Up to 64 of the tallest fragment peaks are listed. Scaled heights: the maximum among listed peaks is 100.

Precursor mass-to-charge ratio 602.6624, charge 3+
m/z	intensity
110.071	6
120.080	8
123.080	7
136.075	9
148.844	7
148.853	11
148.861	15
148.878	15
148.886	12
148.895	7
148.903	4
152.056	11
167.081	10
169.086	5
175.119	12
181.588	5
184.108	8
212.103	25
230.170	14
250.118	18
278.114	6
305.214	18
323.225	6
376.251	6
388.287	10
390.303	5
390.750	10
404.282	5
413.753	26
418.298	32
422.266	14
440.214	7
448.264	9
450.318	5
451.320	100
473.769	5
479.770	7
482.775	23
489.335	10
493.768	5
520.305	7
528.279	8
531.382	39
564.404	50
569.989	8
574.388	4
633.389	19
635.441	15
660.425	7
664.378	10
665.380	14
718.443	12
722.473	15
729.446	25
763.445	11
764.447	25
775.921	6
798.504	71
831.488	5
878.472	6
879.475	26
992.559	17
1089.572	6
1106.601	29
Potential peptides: {"[TMTpro]-LLES[Phospho]PC[Carbamidomethyl]SAIK[TMTpro]": "99%"}
Elemental formula: C64[13C]14H135N14[15N]4O25PS
Precursor error: -0.1 ppm
Bond coverage: 7 of 9
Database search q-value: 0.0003
Neutral mass: 1804.965 Da
Residues the ladder does not order: S4-C6
Fragment matches: [(305.214, "whole tag"), (390.303, "a1"), (418.298, "b1"), (451.320, "y1"), (531.382, "b2"), (564.404, "y2"), (635.441, "y3"), (660.425, "b3"), (722.473, "y4"), (729.446, "b4-H3PO4")]

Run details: The sample was prepared from Mus musculus. Experimental condition: material: chondrocytes; extract: phosphopeptide enriched (Fe-NTA); fraction: 03. Digestion protease: trypsin. Instrument | Orbitrap Fusion Lumos.